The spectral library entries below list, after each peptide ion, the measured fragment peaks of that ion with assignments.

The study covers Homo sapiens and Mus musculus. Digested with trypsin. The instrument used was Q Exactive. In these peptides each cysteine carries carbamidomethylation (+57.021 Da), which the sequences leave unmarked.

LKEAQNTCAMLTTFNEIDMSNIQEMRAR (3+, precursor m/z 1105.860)
[240.133,6]
[242.185,31] b2+
[268.127,6]
[286.137,9]
[353.217,8] b3-H2O+
[357.175,20] internal NEI
[371.228,31] b3+
[442.267,11] b4+
[533.296,8] y4+
[553.294,8] b5-NH3+
[570.326,10] b5+
[618.301,47] y10++
[675.815,9] y11++
[684.367,9] b6+
[732.358,8] y12++
[853.898,5] y14++
[854.396,8] y14++ isotope
[927.434,11] y15++
[977.958,8] y16++
[978.464,14] y16++ isotope
[1016.480,6] b9+
[1017.508,7]
[1028.485,24] y17++
[1062.490,6]
[1063.143,5]
[1068.165,15] y27+++
[1076.518,5] y18-NH3++
[1085.026,27] y18++
[1091.516,6]
[1094.510,11]
[1099.854,5] parent-H2O+++
[1100.187,29] parent-NH3+++
[1147.518,7] b10+
[1150.544,18] y19++
[1151.044,32] y19++ isotope
[1186.062,26] y20++
[1215.066,6]
[1215.578,12]
[1235.594,20] y10+
[1260.609,7] b11+
[1266.088,36] y21++
[1308.093,7] y22-NH3++
[1316.608,32] y22++
[1317.104,71] y22++ isotope
[1329.643,5]
[1330.128,6]
[1333.603,7] y11-NH3+
[1344.635,6] b12-NH3+
[1361.653,6] b12+
[1365.104,11] y23-NH3++
[1372.208,12]
[1373.623,36] y23++
[1374.123,85] y23++ isotope
[1429.152,14] y24-NH3++
[1429.634,27]
[1437.659,31] y24++
[1464.673,8] y25-NH3++
[1473.176,27] y25++
[1473.672,83] y25++ isotope
[1529.188,14] y26-NH3++
[1537.698,31] y26++
[1538.193,100] y26++ isotope
[2080.937,5] b18+
[2081.967,8]
ID confidence: almost certain